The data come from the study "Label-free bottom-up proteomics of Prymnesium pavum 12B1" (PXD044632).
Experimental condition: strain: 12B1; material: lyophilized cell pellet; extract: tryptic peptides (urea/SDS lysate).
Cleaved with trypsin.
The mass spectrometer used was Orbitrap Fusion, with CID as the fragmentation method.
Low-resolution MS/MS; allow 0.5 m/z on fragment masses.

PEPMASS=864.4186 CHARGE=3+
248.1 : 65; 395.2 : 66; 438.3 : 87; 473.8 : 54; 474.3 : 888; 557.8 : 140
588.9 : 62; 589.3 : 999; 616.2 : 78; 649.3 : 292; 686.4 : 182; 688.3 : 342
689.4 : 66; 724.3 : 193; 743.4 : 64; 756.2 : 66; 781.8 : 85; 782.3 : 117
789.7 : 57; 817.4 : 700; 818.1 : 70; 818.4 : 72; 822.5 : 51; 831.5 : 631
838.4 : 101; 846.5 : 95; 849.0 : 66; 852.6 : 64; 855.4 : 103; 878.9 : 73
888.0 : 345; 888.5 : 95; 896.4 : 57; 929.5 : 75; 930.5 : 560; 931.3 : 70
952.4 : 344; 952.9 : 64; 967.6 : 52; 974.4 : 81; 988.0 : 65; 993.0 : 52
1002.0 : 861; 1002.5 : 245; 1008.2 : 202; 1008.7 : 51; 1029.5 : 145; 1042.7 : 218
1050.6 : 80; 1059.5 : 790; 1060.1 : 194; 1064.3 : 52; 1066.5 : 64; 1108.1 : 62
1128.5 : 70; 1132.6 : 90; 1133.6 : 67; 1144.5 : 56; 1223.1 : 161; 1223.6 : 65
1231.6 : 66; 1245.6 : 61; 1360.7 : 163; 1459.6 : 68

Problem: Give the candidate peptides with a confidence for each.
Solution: RMDFVPEVSAVDTDVIEVDPETK (near certain, 99%)

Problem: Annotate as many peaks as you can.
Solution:
- y2, 248.1
- b7++, 438.3
- y4, 474.3
- b10-H2O++, 557.8
- y5, 589.3
- b11++, 616.2
- b5, 649.3
- y6, 688.3
- y6 iso1, 689.4
- b13++, 724.3
- b14++, 782.3
- y7, 817.4
- b15-H2O++, 822.5
- b15++, 831.5
- b16-H2O++, 878.9
- b16++, 888.0
- y8, 930.5
- b17++, 952.4
- b8, 974.4
- b18-H2O++, 993.0
- b18++, 1002.0
- y9, 1029.5
- b19-H2O++, 1050.6
- b19++, 1059.5
- b20++, 1108.1
- b10, 1132.6
- b10 iso1, 1133.6
- y10, 1144.5
- b22++, 1223.1
- b11, 1231.6
- y11, 1245.6
- y12, 1360.7
- y13, 1459.6